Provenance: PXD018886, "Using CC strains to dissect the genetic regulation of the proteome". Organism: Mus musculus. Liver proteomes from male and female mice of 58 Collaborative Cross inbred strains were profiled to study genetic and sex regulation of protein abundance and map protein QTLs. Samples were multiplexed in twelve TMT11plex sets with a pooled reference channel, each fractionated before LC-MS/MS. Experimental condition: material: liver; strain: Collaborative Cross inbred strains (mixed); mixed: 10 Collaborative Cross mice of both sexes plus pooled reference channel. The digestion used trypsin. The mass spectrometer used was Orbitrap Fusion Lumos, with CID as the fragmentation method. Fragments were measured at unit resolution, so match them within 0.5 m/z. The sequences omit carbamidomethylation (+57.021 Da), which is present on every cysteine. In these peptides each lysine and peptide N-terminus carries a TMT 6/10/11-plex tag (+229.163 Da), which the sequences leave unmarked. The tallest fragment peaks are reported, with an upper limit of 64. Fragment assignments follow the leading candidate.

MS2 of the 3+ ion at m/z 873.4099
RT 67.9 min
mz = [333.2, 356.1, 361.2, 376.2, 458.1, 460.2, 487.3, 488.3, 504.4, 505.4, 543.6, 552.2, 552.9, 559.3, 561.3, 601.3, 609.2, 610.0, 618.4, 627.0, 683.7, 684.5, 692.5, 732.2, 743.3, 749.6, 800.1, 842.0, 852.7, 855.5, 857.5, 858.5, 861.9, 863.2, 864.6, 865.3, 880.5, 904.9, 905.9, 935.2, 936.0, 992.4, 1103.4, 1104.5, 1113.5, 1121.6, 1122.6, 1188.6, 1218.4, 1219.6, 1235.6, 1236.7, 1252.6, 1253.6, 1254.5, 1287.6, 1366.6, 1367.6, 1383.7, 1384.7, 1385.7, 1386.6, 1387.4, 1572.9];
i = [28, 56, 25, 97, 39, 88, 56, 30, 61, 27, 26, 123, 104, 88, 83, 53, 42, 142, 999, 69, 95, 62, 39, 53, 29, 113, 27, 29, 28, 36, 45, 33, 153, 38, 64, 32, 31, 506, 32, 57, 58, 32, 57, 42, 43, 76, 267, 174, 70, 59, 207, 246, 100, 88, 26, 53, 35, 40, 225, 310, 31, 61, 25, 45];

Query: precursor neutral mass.
Mass (neutral) 2617.208 Da, computed as (m/z − 1.00728) × 3.

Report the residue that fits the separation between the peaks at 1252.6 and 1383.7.
The difference is 131.1, which corresponds to methionine (M), residue mass 131.0.

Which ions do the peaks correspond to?
y1 376.2
y2 504.4
y3 618.4
y5 880.5
y8 1235.6
y9 1366.6
y11²⁺ 800.1
b2 458.1
b5 743.3
b6 857.5
b9 1252.6
b9²⁺ 627.0
b10 1383.7
b10²⁺ 692.5
y2-NH3 487.3
y3-NH3 601.3
y9²⁺ or b10-H2O²⁺ 683.7
y10²⁺ or y4 749.6
b9 iso1 1253.6

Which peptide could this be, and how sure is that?
1. NNPSTNYTMMPEEMMNQK (prob. 0.99)

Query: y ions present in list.
y1, y2, y3, y5, y8, y9 and y11.